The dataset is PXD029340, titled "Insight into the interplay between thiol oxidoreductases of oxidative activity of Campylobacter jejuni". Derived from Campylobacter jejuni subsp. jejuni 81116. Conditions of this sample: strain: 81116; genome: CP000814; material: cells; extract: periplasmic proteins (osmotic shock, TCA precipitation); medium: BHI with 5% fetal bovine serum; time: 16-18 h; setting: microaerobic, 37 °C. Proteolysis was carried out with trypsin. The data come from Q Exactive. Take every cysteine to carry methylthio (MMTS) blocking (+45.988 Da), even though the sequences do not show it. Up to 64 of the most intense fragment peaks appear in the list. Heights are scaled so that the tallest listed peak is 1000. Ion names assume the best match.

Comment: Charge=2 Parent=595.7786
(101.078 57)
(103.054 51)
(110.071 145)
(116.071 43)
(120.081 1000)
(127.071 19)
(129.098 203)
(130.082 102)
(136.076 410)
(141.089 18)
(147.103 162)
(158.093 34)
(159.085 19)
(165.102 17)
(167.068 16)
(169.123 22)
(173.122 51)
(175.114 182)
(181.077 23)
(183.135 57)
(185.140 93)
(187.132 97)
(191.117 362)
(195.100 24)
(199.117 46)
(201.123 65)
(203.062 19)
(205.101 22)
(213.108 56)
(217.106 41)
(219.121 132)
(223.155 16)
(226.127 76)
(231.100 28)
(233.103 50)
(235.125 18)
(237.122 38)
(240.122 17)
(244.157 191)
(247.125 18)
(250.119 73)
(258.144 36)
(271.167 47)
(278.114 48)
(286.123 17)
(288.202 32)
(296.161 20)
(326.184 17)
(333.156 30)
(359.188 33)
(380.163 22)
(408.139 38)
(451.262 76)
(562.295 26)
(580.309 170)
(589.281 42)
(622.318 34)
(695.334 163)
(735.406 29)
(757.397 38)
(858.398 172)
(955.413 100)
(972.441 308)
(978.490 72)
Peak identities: y2 288.202; y3 451.262; y4 580.309; y5 695.334; y6 858.398; y7 972.441; b3 333.156; y1-NH3 158.093; y4-H2O 562.295; y7-NH3 955.413; a2 191.117; int. NY-CO 250.119; int. NY 278.114; int. YDE 408.139; imm(F) 120.081; imm(Y) 136.076
Leading candidate: AFNYDEYLR (99%)
Mods: none
Formula: C55H75N13O17
Calculated monoisotopic mass: 1189.5404 Da
Precursor error: +1.9 ppm
Intensity explained: 54%
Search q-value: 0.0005
Residues the ladder does not order: A1-F2, L8-R9